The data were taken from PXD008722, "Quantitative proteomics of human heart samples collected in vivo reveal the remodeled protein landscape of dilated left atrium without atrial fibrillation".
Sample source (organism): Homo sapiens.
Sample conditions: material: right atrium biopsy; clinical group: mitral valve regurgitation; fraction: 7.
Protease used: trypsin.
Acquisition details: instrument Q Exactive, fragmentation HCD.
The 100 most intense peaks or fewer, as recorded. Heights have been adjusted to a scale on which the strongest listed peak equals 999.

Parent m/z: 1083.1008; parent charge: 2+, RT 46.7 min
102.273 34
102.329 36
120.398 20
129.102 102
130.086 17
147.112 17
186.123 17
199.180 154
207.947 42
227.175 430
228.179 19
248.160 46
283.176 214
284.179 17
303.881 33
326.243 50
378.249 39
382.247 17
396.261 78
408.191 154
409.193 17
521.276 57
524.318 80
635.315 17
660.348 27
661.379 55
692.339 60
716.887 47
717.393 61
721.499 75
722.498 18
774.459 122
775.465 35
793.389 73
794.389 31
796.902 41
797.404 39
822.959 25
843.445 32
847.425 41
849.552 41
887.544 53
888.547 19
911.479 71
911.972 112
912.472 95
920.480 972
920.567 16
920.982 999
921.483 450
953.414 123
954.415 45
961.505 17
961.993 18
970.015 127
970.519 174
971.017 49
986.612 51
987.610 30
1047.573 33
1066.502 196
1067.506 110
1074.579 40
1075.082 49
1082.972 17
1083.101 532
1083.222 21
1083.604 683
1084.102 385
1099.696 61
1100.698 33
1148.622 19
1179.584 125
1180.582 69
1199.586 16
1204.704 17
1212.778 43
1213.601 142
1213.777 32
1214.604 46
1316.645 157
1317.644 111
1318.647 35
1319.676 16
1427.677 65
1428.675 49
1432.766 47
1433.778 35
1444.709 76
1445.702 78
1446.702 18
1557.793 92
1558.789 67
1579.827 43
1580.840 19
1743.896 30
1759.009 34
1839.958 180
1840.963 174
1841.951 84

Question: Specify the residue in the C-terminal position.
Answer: Residue: lysine (K).

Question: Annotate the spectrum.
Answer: y1 +K at 147.112, y2 +T at 248.160, y3 +C(+57.02) at 408.191, y4 +L at 521.276, y5 +N at 635.315, y6 +G at 692.339, y7 +T at 793.389, y8 +C(+57.02) at 953.414, y9 +L at 1066.502, y10 +I at 1179.584, y11 +H at 1316.645, y12 +Q at 1444.709, y13 +I at 1557.793, y14 2+ +K at 843.445, y16 +PG at 1839.958, y16 2+ at 920.480, y17 2+ +V at 970.015, b2 +LL at 227.175, b3 +V at 326.243, b7 at 721.499, b8 +Q at 849.552, b9 +H at 986.612, b10 +I at 1099.696, b11 +L at 1212.778, b15 2+ at 822.959, y1-H2O at 129.102, y1-NH3 at 130.086, y12-NH3 at 1427.677, y16-H2O 2+ at 911.479, y16-NH3 2+ at 911.972, y17-NH3 2+ at 961.505, a2 at 199.180, precursor-NH3 2+ at 1074.579, precursor 2+ at 1083.101, int. GK at 186.123, int. PGK at 283.176, int. VPGK at 382.247, int. PGKI at 396.261, int. PGKIQ at 524.318, int. PGKIQH at 661.379, b2 isotope at 228.179, int. PGK isotope at 284.179, y3 isotope at 409.193, b7 isotope at 722.498, y7 isotope at 794.389, y16-NH3 2+ isotope at 912.472, y16 2+ isotope at 920.982, y16 2+ 2nd isotope at 921.483, y8 isotope at 954.415, y17 2+ isotope at 970.519, y17 2+ 2nd isotope at 971.017, b9 isotope at 987.610, y9 isotope at 1067.506, precursor-NH3 2+ isotope at 1075.082, precursor 2+ isotope at 1083.604, precursor 2+ 2nd isotope at 1084.102, b10 isotope at 1100.698, y10 isotope at 1180.582, b11 isotope at 1213.777, y11 isotope at 1317.644, y11 2nd isotope at 1318.647, y12-NH3 isotope at 1428.675, y12 isotope at 1445.702, y12 2nd isotope at 1446.702, y13 isotope at 1558.789, y16 isotope at 1840.963, y16 2nd isotope at 1841.951

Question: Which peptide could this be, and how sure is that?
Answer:
* LLVPGKIQHILC(+57.02)TGNLC(+57.02)TK: near certain

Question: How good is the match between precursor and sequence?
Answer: Compared with the calculated m/z (1083.1003), the error amounts to +0.5 ppm.

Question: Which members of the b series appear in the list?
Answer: b2, b3, b7, b8, b9, b10, b11 and b15.

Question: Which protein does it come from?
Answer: Vacuolar protein sorting-associated protein 29 (VPS29, Q9UBQ0), residues 25 to 43.